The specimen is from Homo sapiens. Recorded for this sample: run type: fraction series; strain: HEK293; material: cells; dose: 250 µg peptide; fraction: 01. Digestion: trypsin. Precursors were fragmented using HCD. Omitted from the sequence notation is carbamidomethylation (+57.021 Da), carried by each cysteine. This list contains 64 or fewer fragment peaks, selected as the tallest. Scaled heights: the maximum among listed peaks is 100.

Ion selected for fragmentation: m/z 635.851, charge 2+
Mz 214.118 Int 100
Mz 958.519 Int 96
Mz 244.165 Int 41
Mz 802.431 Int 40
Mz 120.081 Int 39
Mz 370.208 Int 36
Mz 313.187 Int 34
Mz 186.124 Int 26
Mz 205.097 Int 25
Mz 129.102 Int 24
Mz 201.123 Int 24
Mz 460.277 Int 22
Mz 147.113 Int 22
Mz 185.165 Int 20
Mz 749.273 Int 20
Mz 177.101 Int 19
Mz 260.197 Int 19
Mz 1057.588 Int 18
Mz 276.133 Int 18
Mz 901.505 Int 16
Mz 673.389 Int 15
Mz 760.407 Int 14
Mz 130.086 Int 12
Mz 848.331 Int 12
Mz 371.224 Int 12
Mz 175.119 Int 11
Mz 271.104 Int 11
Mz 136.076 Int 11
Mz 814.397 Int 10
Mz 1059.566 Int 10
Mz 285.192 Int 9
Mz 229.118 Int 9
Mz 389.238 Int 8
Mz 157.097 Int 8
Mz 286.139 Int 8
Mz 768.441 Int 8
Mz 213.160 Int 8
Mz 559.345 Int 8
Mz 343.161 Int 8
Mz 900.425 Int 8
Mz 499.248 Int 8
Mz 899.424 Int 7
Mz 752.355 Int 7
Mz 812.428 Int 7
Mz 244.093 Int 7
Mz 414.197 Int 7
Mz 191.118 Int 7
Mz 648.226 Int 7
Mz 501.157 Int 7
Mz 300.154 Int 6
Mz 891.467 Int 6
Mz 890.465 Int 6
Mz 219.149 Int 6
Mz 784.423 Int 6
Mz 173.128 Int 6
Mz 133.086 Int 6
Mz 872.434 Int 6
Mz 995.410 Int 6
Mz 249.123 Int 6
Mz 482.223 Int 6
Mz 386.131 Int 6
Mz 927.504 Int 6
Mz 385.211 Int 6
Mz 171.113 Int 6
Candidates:
1. (carb)-GIVGVENVAELK (confidence 99%)
Bonds covered: 10 of 11; Protein: Glycogen phosphorylase, liver form (PYGL, P06737); Position in protein: 18-29; Stretches of unproven order: G1-I2
Ions assigned:
Mz 214.118 Int 100 "b2+"
Mz 958.519 Int 96 "y9+"
Mz 244.165 Int 41 "n/a"
Mz 802.431 Int 40 "y7+"
Mz 120.081 Int 39 "n/a"
Mz 370.208 Int 36 "b4+"
Mz 313.187 Int 34 "b3+"
Mz 186.124 Int 26 "a2+"
Mz 205.097 Int 25 "n/a"
Mz 129.102 Int 24 "y1-H2O+"
Mz 201.123 Int 24 "internal-VE-CO"
Mz 460.277 Int 22 "y4+"
Mz 147.113 Int 22 "y1+"
Mz 185.165 Int 20 "internal-IV-CO"
Mz 749.273 Int 20 "n/a"
Mz 177.101 Int 19 "n/a"
Mz 260.197 Int 19 "y2+"
Mz 1057.588 Int 18 "y10+"
Mz 276.133 Int 18 "n/a"
Mz 901.505 Int 16 "y8+"
Mz 673.389 Int 15 "y6+"
Mz 760.407 Int 14 "n/a"
Mz 130.086 Int 12 "y1-NH3+"
Mz 848.331 Int 12 "n/a"
Mz 371.224 Int 12 "n/a"
Mz 175.119 Int 11 "n/a"
Mz 271.104 Int 11 "n/a"
Mz 136.076 Int 11 "n/a"
Mz 814.397 Int 10 "n/a"
Mz 1059.566 Int 10 "n/a"
Mz 285.192 Int 9 "a3+"
Mz 229.118 Int 9 "internal-VE"
Mz 389.238 Int 8 "y3+"
Mz 157.097 Int 8 "internal-VG"
Mz 286.139 Int 8 "internal-GVE"
Mz 768.441 Int 8 "n/a"
Mz 213.160 Int 8 "internal-IV"
Mz 559.345 Int 8 "y5+"
Mz 343.161 Int 8 "internal-VEN"
Mz 900.425 Int 8 "n/a"
Mz 499.248 Int 8 "n/a"
Mz 899.424 Int 7 "n/a"
Mz 752.355 Int 7 "n/a"
Mz 812.428 Int 7 "n/a"
Mz 244.093 Int 7 "internal-EN"
Mz 414.197 Int 7 "internal-ENVA"
Mz 191.118 Int 7 "n/a"
Mz 648.226 Int 7 "n/a"
Mz 501.157 Int 7 "n/a"
Mz 300.154 Int 6 "internal-VAE"
Mz 891.467 Int 6 "n/a"
Mz 890.465 Int 6 "n/a"
Mz 219.149 Int 6 "n/a"
Mz 784.423 Int 6 "y7-H2O+"
Mz 173.128 Int 6 "n/a"
Mz 133.086 Int 6 "n/a"
Mz 872.434 Int 6 "n/a"
Mz 995.410 Int 6 "n/a"
Mz 249.123 Int 6 "n/a"
Mz 482.223 Int 6 "n/a"
Mz 386.131 Int 6 "n/a"
Mz 927.504 Int 6 "n/a"
Mz 385.211 Int 6 "internal-VGVE"
Mz 171.113 Int 6 "internal-VA"